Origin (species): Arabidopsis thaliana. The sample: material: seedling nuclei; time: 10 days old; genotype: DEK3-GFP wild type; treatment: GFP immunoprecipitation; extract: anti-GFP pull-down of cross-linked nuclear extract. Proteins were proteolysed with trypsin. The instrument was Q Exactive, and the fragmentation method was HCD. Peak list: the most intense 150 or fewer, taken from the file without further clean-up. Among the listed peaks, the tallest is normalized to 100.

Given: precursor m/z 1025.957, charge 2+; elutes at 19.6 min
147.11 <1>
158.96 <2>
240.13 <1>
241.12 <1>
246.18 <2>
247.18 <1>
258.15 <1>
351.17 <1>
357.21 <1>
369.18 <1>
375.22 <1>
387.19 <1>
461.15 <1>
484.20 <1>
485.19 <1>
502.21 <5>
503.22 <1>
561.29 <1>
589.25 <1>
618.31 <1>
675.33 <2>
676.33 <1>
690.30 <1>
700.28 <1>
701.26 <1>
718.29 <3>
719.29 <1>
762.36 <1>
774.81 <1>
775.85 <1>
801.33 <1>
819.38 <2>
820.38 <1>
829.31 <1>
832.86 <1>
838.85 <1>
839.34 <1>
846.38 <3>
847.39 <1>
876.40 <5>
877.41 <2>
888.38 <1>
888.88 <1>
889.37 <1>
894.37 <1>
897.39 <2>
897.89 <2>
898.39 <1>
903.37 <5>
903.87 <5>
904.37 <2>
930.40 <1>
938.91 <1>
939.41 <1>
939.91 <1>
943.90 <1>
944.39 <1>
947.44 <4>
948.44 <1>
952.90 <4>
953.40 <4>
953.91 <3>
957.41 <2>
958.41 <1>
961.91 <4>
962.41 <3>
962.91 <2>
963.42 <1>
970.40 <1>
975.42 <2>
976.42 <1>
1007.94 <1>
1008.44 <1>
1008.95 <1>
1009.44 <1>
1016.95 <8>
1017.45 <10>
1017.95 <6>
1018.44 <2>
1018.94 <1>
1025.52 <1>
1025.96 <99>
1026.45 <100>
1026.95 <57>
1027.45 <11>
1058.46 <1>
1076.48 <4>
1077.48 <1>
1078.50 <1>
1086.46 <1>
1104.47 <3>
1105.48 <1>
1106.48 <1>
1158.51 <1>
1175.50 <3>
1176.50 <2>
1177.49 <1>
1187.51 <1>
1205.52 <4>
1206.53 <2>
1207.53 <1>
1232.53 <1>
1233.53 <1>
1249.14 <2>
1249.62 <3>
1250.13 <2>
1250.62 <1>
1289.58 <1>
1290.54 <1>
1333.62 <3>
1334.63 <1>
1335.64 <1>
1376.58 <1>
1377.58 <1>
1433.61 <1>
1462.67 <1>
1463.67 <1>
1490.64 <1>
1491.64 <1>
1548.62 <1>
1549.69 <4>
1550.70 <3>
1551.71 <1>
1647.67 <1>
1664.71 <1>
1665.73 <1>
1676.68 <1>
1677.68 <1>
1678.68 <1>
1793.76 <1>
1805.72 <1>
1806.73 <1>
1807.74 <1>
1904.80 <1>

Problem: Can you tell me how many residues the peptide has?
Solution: A total of 20 residues.

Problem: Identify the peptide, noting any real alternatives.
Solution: KEEDSEKEEAGGSGGGEEVK, high

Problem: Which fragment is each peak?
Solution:
y1	147.11
y2	246.18
y3	375.22
y5	561.29
y6	618.31
y7	675.33
y8	762.36
y9	819.38
y10	876.40
y11	947.44
y12	1076.48
y13	1205.52
y14	1333.62
y15	1462.67
y16	1549.69
y17	1664.71
y17++	832.86
y18	1793.76
y18++	897.39
y19++	961.91
b2	258.15
b3	387.19
b4	502.21
b5	589.25
b6	718.29
b7	846.38
b8	975.42
b9	1104.47
b10	1175.50
b11	1232.53
b13	1376.58
b14	1433.61
b17	1676.68
b17++	838.85
b18	1805.72
b18++	903.37
b19	1904.80
b19++	952.90
y3-H2O	357.21
y11-NH3	930.40
y13-H2O	1187.51
y18-H2O++	888.38
y18-NH3++	888.88
b2-H2O	240.13
b2-NH3	241.12
b3-H2O	369.18
b4-H2O	484.20
b4-NH3	485.19
b6-H2O	700.28
b6-NH3	701.26
b8-H2O	957.41
b9-H2O	1086.46
b18-H2O++	894.37
b19-H2O++	943.90
precursor-H2O++	1016.95
precursor++	1025.96
int. EEDS	461.15
y2 M+1	247.18
b4 M+1	503.22
y7 M+1	676.33
b6 M+1	719.29
y9 M+1	820.38
b7 M+1	847.39
y10 M+1	877.41
y18-NH3++ M+1	889.37
y18++ M+1	897.89
y18++ M+2	898.39
b18++ M+1	903.87
b18++ M+2	904.37
b19-H2O++ M+1	944.39
y11 M+1	948.44
b19++ M+1	953.40
b19++ M+2	953.91
b8-H2O M+1	958.41
y19++ M+1	962.41
y19++ M+2	962.91
y19++ M+3	963.42
precursor-H2O++ M+1	1017.45
precursor-H2O++ M+2	1017.95
precursor-H2O++ M+3	1018.44
precursor++ M+1	1026.45
precursor++ M+2	1026.95
precursor++ M+3	1027.45
y12 M+1	1077.48
b9 M+1	1105.48
b9 M+2	1106.48
b10 M+1	1176.50
y13 M+1	1206.53
y13 M+2	1207.53
b11 M+1	1233.53
y14 M+1	1334.63
y14 M+2	1335.64
b13 M+1	1377.58
y15 M+1	1463.67
y16 M+1	1550.70
y16 M+2	1551.71
b17 M+1	1677.68
b17 M+2	1678.68
b18 M+1	1806.73
b18 M+2	1807.74